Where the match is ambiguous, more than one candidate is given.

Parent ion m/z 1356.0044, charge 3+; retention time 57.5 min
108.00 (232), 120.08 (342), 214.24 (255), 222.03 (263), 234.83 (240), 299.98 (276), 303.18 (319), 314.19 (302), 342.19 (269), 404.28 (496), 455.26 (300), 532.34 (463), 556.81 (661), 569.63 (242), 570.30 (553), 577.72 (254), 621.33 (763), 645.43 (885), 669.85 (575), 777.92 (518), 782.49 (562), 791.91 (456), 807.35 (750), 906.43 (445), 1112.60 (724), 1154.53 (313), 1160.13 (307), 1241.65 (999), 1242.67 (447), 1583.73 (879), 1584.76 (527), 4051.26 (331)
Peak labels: [(303.18, "y2 +QR"), (807.35, "y6"), (1154.53, "y9 +TFV"), (1583.73, "y13"), (404.28, "b1 +[TMTpro]-V"), (532.34, "b2 +Q"), (645.43, "b3 +I"), (782.49, "b4 +H"), (1112.60, "b7 +SQD"), (556.81, "b7^2"), (1241.65, "b8 +E"), (621.33, "b8^2"), (669.85, "b9^2 +P"), (791.91, "b11^2 +PF"), (342.19, "int PPF"), (455.26, "int PPFI"), (570.30, "int PPFID"), (120.08, "F immonium")]
Leading candidate: [TMTpro]-VQIHSQDEPPFIDQLGFGVAPGFQTFVSC[Carbamidomethyl]QEQR
Chance of being right: 90%
Modifications: a TMTpro tag on the N-terminus and carbamidomethylation on C29; Chemical formula: C176[13C]7H274N46[15N]2O55S; Mass error: -2.5 ppm; Matched intensity: 69%; Neutral mass: 4064.991 Da; Residues the ladder does not order: S5-D7, P10-F11, I12-A20, P21-Q24, T25-V27, S28-E31, Q32-R33

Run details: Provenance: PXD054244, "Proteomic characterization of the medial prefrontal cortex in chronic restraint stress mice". Source species: Mus musculus. Sample details: material: medial prefrontal cortex. Cleavage enzyme: trypsin. Instrument of acquisition: Orbitrap Fusion Lumos.